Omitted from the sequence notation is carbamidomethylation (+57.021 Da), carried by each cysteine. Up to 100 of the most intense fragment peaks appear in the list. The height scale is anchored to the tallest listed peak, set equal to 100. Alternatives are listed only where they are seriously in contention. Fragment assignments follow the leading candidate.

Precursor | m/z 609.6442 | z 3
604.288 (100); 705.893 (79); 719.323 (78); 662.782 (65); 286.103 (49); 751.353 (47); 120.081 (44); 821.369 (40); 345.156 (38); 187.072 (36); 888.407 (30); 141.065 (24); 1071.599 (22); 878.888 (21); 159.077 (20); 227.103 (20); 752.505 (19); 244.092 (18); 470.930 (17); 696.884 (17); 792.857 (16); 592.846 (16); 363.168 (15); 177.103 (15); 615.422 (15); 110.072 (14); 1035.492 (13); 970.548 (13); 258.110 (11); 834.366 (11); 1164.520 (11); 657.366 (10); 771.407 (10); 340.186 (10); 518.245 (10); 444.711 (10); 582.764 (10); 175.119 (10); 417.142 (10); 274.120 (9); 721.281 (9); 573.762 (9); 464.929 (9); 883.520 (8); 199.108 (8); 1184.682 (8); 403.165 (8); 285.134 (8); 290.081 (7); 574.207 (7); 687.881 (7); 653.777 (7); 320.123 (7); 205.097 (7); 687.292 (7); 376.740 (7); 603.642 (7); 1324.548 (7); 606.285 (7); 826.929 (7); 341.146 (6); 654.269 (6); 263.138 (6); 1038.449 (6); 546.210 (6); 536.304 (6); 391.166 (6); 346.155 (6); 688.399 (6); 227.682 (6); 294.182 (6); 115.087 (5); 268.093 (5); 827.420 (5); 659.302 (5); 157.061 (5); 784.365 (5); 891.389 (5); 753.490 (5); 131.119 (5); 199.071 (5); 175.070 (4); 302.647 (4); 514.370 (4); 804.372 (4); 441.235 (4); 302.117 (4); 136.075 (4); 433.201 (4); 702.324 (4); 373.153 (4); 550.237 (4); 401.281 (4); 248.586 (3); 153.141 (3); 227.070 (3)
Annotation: 110.07 [imm. H] | 157.06 [b2-H2O] | 175.07 [b2] | 175.12 [y1] | 258.11 [a3] | 268.09 [b3-H2O] | 286.10 [b3] | 340.19 [internal-PEL] | 376.74 [y6 2+] | 401.28 [y3] | 417.14 [b4] | 441.24 [internal-PELT] | 514.37 [y4] | 536.30 [y9 2+] | 592.85 [y10 2+] | 603.64 [prec-H2O 3+] | 615.42 [y5] | 657.37 [y11 2+] | 659.30 [internal-PELTSM] | 696.88 [y12-H2O 2+] | 705.89 [y12 2+] | 771.41 [y13 2+] | 826.93 [y14 2+] | 883.52 [y7] | 970.55 [y8] | 1071.60 [y9] | 1184.68 [y10]
Sequence: SSE(-18.01)MPELTSMHTLLLR
Estimated confidence: 0.85
Protein's organism: Homo sapiens
Measured neutral mass: 1825.911 Da

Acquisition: This sample is of Homo sapiens origin. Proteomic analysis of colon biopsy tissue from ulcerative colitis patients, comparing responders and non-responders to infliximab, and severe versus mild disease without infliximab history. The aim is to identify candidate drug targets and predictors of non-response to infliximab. Digested with trypsin. MS2 spectra: HCD, acquired on Orbitrap Exploris 480.